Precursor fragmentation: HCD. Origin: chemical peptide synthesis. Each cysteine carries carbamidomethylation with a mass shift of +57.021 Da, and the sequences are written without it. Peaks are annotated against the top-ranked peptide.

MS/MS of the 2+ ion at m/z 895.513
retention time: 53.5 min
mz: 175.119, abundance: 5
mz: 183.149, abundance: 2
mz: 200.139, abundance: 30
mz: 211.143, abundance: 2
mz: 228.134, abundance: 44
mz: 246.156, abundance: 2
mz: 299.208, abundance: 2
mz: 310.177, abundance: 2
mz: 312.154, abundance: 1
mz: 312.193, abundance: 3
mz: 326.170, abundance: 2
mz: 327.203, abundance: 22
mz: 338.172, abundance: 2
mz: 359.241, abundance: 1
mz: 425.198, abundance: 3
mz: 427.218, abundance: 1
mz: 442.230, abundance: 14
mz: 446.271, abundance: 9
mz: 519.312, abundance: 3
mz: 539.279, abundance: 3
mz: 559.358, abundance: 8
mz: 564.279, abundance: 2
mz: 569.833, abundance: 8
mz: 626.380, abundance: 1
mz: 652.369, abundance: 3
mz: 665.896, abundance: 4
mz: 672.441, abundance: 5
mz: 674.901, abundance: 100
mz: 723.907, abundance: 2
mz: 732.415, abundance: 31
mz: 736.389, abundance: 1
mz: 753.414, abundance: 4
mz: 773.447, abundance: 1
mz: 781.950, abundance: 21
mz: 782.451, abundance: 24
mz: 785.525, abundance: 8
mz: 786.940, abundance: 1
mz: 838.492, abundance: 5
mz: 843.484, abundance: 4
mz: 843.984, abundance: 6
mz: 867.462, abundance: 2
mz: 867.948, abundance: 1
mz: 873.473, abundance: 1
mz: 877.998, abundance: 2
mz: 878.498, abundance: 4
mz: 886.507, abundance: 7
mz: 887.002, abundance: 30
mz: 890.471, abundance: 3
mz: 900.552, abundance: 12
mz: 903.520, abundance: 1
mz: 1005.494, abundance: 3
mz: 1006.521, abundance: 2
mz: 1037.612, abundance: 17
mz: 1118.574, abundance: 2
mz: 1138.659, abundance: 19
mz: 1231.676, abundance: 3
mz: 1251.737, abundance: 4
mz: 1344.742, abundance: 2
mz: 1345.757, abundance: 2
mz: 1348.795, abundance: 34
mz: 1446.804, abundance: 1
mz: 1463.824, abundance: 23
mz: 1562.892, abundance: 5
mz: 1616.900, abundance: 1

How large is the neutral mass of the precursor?
Applying (m/z − 1.00728) × 2 yields 1789.011 Da.

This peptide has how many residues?
Residue count: 16.

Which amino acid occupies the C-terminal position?
Arginine, R.

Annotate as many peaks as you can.
175.119 y1 | 183.149 int. PI-CO | 200.139 a2 | 211.143 int. PI | 228.134 b2 | 246.156 y2 | 299.208 a3 | 310.177 b3-NH3 | 312.154 int. VDP | 312.193 int. PIT | 326.170 int. DPI | 327.203 b3 | 359.241 y3 | 427.218 int. DPIT | 442.230 b4 | 446.271 y4 | 519.312 y9++ | 539.279 b5 | 559.358 y5 | 564.279 int. PITHD | 569.833 y10++ | 626.380 y11++ | 652.369 b6 | 665.896 y12-H2O++ | 672.441 y6 | 674.901 y12++ | 723.907 y13-NH3++ | 732.415 y13++ | 736.389 b7-NH3 | 753.414 b7 | 781.950 y14++ | 782.451 y14++ M+1 | 785.525 y7 | 838.492 y15++ | 886.507 p-H2O++ | 887.002 p-NH3++ | 890.471 b8 | 900.552 y8 | 1005.494 b9 | 1037.612 y9 | 1118.574 b10 | 1138.659 y10 | 1231.676 b11 | 1251.737 y11 | 1344.742 b12 | 1345.757 b12 M+1 | 1348.795 y12 | 1446.804 y13-NH3 | 1463.824 y13 | 1562.892 y14

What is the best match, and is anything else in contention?
- NLVDPITHDLIISLAR: 0.99